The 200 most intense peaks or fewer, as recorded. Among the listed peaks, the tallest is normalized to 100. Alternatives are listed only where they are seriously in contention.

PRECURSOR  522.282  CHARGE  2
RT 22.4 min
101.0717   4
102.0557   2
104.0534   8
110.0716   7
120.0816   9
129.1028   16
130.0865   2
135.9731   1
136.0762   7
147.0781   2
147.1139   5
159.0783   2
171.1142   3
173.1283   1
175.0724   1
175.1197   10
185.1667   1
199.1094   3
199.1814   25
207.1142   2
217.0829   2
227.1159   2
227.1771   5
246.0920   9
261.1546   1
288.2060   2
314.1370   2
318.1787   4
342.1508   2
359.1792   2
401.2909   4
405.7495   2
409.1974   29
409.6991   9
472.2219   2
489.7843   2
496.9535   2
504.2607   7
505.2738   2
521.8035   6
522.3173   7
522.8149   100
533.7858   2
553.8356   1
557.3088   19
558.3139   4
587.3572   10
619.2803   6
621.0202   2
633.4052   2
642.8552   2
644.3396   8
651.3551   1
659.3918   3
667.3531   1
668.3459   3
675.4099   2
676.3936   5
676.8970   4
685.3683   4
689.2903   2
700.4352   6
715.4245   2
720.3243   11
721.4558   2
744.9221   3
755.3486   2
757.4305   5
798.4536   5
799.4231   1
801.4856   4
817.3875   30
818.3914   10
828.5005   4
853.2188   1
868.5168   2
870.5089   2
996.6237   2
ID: LLPTDWGNK
Chance of being right: 0.99
Could also be: none close
Modifications: none; Explained intensity: 33%; Cleavages seen: 7 of 8; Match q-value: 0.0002; Neutral mass: 1042.549 Da; Stretches of unproven order: none
Fragment annotation: 129.1028 is y1-H2O, 130.0865 is y1-NH3, 147.1139 is y1, 199.1814 is a2, 227.1771 is b2, 261.1546 is y2, 314.1370 is int(PTD), 318.1787 is y3, 409.1974 is y7++, 409.6991 is y7++ isotope, 504.2607 is y4, 619.2803 is y5, 720.3243 is y6, 817.3875 is y7, 818.3914 is y7 isotope
Probably mixed in: SRTLADLIR (2+), giving 175.1197 is y1, 288.2060 is y2, 401.2909 is y3, 587.3572 is y5, 644.3396 is b6, 700.4352 is y6, 801.4856 is y7, 870.5089 is b8

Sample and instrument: Organism: Acididesulfobacillus acetoxydans. Cells sonicated, proteins reduced, alkylated, captured by protein aggregation capture, trypsin digested, C8 cleanup; nanoLC EASY-nLC1000 C18 50 min gradient, Orbitrap Exploris 480 DDA, MaxQuant LFQ. For digestion, trypsin was used. Precursors were fragmented using HCD; instrument: Orbitrap Exploris 480.